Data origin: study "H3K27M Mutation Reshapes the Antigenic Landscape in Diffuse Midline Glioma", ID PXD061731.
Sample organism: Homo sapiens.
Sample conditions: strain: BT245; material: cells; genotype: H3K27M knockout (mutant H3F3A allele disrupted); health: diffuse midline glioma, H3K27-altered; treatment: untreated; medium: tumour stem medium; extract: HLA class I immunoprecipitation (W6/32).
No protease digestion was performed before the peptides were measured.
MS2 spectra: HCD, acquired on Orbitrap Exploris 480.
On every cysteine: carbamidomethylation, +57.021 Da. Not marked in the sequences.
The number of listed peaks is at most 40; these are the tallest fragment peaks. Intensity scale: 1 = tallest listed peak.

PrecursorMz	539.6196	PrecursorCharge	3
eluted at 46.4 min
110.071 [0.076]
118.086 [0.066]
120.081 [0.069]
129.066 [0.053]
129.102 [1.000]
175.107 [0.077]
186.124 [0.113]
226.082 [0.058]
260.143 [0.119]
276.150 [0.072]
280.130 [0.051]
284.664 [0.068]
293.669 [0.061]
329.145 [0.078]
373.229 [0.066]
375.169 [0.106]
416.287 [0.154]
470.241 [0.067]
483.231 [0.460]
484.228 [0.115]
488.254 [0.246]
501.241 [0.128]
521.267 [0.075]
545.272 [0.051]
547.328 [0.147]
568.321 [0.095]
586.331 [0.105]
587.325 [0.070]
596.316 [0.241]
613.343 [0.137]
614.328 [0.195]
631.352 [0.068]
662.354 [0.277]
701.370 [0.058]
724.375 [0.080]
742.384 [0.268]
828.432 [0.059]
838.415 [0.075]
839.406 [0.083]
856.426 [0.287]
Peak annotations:
  118.086 y1
  175.107 y2
  416.287 y4
  547.328 y5
  662.354 y6
  501.241 b4
  614.328 b5
  742.384 b6
  856.426 b7
  483.231 b4-18
  596.316 b5-18
  724.375 b6-18
  838.415 b7-18
  839.406 b7-17
  586.331 a5
  828.432 a7
  260.143 internal MK
  329.145 internal NVD
  373.229 internal MKI
  375.169 internal DMK
  488.254 internal DMKI
Shortlist: {"ETRNLQNVDMKIGV": "99%"}
Mods: none
Calculated mass: 1615.8352 Da
Mass error: +1.1 ppm
Share of listed intensity explained: 58%
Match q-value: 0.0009
Protein's organism: Homo sapiens